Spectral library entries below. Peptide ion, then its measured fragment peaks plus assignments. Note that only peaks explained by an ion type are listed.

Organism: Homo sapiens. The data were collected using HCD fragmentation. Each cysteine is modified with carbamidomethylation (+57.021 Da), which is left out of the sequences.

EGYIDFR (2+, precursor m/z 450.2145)
136.076	481	imm(Y)
159.076	15	a2+
169.060	85	b2-H2O+
175.119	78	y1+
187.071	40	b2+
229.118	19	internal ID
249.159	128	internal YI-CO
275.653	43	y4++
277.154	18	internal YI
305.161	16	y2-NH3+
322.187	824	y2+
332.123	74	b3-H2O+
350.133	30	b3+
357.184	41	y5++
392.181	17	internal YID
420.188	19	y3-NH3+
437.213	999	y3+
445.208	30	b4-H2O+
550.297	391	y4+
560.233	18	b5-H2O+
713.360	118	y5+
770.384	70	y6+
Match probability: 0.99